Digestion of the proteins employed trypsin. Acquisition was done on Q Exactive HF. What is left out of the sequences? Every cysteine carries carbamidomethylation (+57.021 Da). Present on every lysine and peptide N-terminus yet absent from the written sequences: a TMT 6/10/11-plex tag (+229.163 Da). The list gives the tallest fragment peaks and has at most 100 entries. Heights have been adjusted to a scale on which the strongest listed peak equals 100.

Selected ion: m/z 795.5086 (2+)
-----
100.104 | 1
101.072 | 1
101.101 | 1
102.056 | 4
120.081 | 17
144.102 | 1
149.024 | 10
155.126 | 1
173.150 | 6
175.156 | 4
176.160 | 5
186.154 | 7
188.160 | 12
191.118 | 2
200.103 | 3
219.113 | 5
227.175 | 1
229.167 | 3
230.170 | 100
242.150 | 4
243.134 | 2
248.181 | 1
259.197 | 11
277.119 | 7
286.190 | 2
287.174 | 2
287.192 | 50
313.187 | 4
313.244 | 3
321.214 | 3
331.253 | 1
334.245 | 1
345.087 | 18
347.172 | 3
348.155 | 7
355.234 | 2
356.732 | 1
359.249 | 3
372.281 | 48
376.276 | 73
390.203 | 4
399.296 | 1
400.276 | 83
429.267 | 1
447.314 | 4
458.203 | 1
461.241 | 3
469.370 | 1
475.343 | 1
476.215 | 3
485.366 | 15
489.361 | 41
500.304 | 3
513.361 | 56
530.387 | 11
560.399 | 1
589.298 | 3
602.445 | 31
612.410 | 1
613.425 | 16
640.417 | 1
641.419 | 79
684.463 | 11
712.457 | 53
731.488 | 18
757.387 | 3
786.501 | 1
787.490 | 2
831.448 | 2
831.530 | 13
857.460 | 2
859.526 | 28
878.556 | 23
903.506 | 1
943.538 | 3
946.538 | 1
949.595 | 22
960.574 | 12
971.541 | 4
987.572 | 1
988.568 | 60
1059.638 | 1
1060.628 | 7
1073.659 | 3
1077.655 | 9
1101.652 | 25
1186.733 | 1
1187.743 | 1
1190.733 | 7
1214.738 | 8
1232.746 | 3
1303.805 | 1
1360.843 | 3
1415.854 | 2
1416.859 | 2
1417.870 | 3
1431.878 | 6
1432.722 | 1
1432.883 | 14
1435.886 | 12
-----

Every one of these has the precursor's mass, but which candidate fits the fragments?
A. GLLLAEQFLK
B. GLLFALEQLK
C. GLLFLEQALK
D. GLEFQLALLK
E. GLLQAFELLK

E. b and y ions that find a matching peak: 10 for A, 10 for B, 11 for C, 10 for D and 17 for E.

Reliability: 0.99
Fragment ions:
- 376.276: y1
- 489.361: y2
- 602.445: y3
- 731.488: y4
- 878.556: y5
- 949.595: y6
- 1077.655: y7
- 1190.733: y8
- 287.192: b1
- 400.276: b2
- 513.361: b3
- 641.419: b4
- 712.457: b5
- 859.526: b6
- 988.568: b7
- 1101.652: b8
- 1214.738: b9
- 359.249: y1-NH3
- 1059.638: y7-H2O
- 1060.628: y7-NH3
- 971.541: b7-NH3
- 259.197: a1
- 372.281: a2
- 485.366: a3
- 613.425: a4
- 684.463: a5
- 831.530: a6
- 960.574: a7
- 1073.659: a8
- 786.501: prec-H2O^2
- 191.118: internal AF-CO
- 200.103: internal QA
- 219.113: internal AF
- 227.175: internal LL
- 242.150: internal LQ
- 243.134: internal EL
- 277.119: internal FE
- 313.187: internal LQA
- 347.172: internal QAF
- 348.155: internal AFE
- 355.234: internal LLQ
- 390.203: internal FEL
- 461.241: internal AFEL
- 476.215: internal QAFE
- 101.072: Q immonium
- 102.056: E immonium
- 120.081: F immonium
- 230.170: cleaved tag